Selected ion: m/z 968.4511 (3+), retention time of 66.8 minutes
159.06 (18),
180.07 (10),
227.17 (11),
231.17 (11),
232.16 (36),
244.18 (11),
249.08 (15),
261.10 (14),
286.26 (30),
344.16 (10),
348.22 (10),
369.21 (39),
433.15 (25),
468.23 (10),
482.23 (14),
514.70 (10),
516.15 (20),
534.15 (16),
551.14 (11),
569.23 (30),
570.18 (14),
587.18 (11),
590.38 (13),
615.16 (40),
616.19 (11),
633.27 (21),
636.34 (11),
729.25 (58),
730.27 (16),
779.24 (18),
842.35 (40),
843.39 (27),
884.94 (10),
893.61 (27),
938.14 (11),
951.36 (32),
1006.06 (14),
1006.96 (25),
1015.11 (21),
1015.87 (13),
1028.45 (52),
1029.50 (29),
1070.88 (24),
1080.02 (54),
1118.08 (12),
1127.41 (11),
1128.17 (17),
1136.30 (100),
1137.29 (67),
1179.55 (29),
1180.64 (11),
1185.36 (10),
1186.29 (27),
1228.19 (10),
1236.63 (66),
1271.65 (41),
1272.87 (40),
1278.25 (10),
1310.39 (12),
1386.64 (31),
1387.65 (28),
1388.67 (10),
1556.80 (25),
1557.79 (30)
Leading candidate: GDIM(+15.99)TVLEQDTQGLDGWWLC(+57.02)SLHGR
Probability: 0.99
Alternatives: none found
PTMs: oxidation on M4 and carbamidomethylation on C20; Monoisotopic mass: 2902.3378 Da; Mass error: -2.2 ppm; Share of listed intensity explained: 57%; Backbone bonds with an ion: 17 of 24; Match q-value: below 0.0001; From protein: Breast cancer anti-estrogen resistance protein 1 (BCAR1, P56945); Protein positions: 27-51; Measured neutral mass: 2902.331 Da
Ion assignments:
y2	232.16
y3	369.21
y4	482.23
y5	569.23
y6	729.25
y7	842.35
y8	1028.45
y8(2+)	514.70
y10	1271.65
y10(2+)	636.34
y11	1386.64
y13	1556.80
y13(2+)	779.24
y15(2+)	893.61
y16(2+)	951.36
y17(2+)	1015.11
y19(2+)	1136.30
b3	286.26
b4	433.15
b5	534.15
b6	633.27
y17-18(2+)	1006.06
b5-18	516.15
W immonium	159.06
y5 M+1	570.18
y6 M+1	730.27
y7 M+1	843.39
y8 M+1	1029.50
y11 M+1	1387.65
y13 M+1	1557.79

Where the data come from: The study covers Homo sapiens and Human coronavirus OC43. Protease for the digest: trypsin. Measured on Orbitrap Fusion Lumos (HCD). The fragment scans are low resolution (about ±0.5 m/z).